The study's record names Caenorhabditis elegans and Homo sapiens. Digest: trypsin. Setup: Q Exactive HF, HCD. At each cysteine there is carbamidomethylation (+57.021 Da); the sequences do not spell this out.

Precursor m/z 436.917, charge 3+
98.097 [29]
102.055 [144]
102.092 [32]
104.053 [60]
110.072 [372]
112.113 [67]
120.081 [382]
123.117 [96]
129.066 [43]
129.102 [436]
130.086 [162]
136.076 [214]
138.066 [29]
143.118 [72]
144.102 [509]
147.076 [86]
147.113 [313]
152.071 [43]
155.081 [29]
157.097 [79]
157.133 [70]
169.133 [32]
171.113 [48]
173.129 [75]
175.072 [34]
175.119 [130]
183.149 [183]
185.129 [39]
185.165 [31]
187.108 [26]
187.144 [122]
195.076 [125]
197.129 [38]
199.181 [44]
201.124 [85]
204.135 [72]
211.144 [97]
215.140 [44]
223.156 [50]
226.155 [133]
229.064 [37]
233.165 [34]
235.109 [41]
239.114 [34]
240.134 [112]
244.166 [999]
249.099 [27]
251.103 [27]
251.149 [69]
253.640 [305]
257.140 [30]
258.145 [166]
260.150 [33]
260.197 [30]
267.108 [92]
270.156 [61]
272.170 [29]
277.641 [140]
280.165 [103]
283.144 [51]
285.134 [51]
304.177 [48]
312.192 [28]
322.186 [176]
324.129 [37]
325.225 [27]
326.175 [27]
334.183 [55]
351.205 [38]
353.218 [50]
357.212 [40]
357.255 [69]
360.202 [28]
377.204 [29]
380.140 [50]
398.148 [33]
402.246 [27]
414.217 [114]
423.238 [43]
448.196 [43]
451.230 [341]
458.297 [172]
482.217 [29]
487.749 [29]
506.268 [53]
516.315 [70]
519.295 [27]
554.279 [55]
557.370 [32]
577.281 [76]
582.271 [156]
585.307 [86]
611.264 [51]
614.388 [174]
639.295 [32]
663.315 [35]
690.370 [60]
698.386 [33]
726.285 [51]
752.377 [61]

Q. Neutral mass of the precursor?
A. It is 1307.729 Da, since (m/z − 1.00728) × 3 gives that value.

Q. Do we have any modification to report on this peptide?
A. No, none to report.

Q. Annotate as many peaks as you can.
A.
102.055: imm E
104.053: imm M
110.072: imm H
129.102: y1-18
130.086: y1-17
147.113: y1
157.133: a2
185.129: b2
226.155: y2-18
240.134: internal GVT-18
244.166: y2
258.145: internal GVT
304.177: b3-18
312.192: internal TLP
322.186: b3
380.140: internal HEM-18
398.148: internal HEM
423.238: a4
451.230: b4
458.297: y4
554.279: a5
557.370: y5
582.271: b5
614.388: y6
752.377: b7

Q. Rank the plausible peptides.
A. {"ALHEMIGVTLPK": "99%"}

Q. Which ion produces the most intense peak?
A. Ion: y2. m/z: 244.166. Corresponds to the last 2 residues (PK), charge 1+.

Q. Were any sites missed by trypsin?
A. Missed sites: 0.

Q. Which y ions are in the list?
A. y1, y2, y4, y5 and y6.

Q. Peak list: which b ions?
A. b2, b3, b4, b5 and b7.